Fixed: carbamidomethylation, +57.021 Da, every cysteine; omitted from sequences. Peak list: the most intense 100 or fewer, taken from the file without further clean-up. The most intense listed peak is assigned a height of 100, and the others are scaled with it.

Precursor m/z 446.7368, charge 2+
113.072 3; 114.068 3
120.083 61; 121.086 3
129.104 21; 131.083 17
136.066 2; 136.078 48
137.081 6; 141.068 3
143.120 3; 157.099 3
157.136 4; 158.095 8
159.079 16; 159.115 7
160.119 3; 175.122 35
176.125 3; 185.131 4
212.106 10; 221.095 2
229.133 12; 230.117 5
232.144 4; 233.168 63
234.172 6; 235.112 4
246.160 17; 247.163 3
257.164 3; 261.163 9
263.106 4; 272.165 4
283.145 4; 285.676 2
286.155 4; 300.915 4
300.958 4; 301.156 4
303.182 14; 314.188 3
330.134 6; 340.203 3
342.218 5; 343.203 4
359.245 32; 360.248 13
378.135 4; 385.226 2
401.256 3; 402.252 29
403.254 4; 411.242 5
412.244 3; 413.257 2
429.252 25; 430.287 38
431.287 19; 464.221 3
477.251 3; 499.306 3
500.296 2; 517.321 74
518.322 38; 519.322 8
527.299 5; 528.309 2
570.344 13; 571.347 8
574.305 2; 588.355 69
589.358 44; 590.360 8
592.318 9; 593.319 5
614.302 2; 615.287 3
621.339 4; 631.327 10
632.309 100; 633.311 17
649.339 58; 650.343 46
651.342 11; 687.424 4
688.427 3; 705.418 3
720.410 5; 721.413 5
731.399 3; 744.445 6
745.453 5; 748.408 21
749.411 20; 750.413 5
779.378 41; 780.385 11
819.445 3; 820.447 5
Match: LFDDVAGR [confident]
Calculated monoisotopic mass: 891.4450 Da; Precursor error: +15.7 ppm; Intensity explained: 32%; Cleavages seen: 6 of 7; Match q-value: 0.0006; Protein: Large ribosomal subunit protein bL17 (rplQ, A0A1D2LJE7); Residues: 98-105; Taxon: Brochothrix thermosphacta; Neutral mass: 891.459 Da
Explained peaks: 120.083 = Imm-F; 121.086 = Imm-F isotope; 158.095 = y1-NH3; 175.122 = y1; 176.125 = y1 isotope; 232.144 = y2; 233.168 = a2; 234.172 = a2 isotope; 261.163 = b2; 286.155 = y3-NH3; 303.182 = y3; 330.134 = int DDV; 378.135 = int FDD; 385.226 = y4-NH3; 402.252 = y4; 403.254 = y4 isotope; 614.302 = y6-H2O; 615.287 = y6-NH3; 632.309 = y6; 633.311 = y6 isotope; 779.378 = y7; 780.385 = y7 isotope
Likely interfering peptide: KGATAYGVASALAR/3 at m/z 445.92, with 246.160 = y2; 257.164 = b3; 359.245 = y3; 429.252 = b5; 430.287 = y4; 588.355 = y6; 592.318 = b6; 649.339 = b7; 687.424 = y7; 744.445 = y8; 748.408 = b8; 819.445 = b9

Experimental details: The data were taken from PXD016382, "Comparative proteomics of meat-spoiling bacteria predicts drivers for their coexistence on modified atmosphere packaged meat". The sample: material: bacterial cells; medium: meat simulation medium; time: exponential growth phase. The proteins had been digested by trypsin. Run on Q Exactive HF-X, fragmented with HCD.